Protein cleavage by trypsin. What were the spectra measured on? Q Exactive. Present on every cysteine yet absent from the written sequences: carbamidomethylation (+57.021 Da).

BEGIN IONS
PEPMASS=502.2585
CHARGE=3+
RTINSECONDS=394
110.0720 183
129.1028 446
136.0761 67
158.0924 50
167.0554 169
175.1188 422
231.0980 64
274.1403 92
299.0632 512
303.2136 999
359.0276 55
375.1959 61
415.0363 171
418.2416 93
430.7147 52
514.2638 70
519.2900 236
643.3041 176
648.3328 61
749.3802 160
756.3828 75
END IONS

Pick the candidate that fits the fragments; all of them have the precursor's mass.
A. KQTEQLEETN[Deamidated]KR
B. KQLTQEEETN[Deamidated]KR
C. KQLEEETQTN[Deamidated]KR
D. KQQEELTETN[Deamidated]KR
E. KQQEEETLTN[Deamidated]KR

Choose D, KQQEELTETN[Deamidated]KR.

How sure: 0.99
Ions assigned:
| m/z | ion |
|---|---|
| 175.1188 | y1 +R |
| 303.2136 | y2 +K |
| 418.2416 | y3 +N[Deamidated] |
| 519.2900 | y4 +T |
| 648.3328 | y5 +E |
| 749.3802 | y6 +T |
| 375.1959 | y6++ |
| 514.2638 | b4 |
| 643.3041 | b5 +E |
| 756.3828 | b6 +L |
| 158.0924 | y1-NH3 |
| 231.0980 | int(TE) |